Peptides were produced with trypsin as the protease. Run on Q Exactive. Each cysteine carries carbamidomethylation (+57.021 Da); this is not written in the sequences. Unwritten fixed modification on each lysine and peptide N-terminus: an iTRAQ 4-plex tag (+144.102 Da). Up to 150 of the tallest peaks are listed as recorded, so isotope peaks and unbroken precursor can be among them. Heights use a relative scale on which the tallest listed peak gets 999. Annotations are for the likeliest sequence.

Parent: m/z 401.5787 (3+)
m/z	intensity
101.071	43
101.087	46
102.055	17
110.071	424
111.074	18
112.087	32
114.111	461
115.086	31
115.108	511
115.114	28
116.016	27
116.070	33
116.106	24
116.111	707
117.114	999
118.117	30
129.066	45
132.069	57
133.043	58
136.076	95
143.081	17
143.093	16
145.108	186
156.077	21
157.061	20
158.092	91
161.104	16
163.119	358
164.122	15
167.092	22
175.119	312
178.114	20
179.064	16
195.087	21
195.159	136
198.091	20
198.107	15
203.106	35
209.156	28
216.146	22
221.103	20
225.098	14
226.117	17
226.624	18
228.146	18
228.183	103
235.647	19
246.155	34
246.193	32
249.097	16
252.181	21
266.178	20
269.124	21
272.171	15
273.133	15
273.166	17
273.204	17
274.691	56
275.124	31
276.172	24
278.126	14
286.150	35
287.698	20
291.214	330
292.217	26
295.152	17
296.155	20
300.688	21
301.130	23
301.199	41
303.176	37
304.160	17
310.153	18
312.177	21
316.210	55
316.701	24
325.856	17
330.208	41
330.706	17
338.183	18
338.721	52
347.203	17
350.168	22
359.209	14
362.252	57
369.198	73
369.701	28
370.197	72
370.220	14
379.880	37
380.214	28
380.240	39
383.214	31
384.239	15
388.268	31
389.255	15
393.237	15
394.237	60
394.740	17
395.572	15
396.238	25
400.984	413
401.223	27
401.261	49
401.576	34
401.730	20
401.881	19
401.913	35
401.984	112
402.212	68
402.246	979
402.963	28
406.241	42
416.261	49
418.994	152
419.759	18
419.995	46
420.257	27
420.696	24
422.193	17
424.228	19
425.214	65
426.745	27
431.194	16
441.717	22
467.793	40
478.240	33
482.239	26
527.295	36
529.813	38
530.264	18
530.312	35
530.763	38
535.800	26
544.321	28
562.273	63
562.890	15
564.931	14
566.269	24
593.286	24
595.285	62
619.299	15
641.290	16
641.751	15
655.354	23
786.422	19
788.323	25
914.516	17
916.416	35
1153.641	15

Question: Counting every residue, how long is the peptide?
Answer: It contains 7 residues.

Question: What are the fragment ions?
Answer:
175.119: y1 +R
303.176: y2 +Q
416.261: y3 +L
544.321: y4 +Q
786.422: y6 +NQ
209.156: b1++ +K
266.178: b2++ +N
330.208: b3++ +Q
394.237: b4++ +Q
158.092: y1-NH3
286.150: y2-NH3
527.295: y4-NH3
655.354: y5-NH3
395.572: prec-H2O+++
401.576: prec+++
101.071: Imm-Q
112.087: Imm-R-NH3
145.108: intact tag
114.111: reporter ion
115.108: reporter ion
115.114: reporter ion
116.106: reporter ion
116.111: reporter ion
117.114: reporter ion
118.117: reporter ion isotope
394.740: b4++ isotope
401.913: prec+++ isotope

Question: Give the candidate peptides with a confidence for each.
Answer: KNQQLQR (confident)

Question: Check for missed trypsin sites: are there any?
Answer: The sequence shows 1: after K1.

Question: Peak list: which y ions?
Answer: y1, y2, y3, y4 and y6.

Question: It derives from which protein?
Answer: Translation initiation factor eIF2B subunit epsilon (Eif2b5, Q8CHW4), residues 695 to 701.

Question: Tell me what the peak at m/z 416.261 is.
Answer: Peak m/z 416.261 -> y3: the last 3 residues (LQR), charge 1+.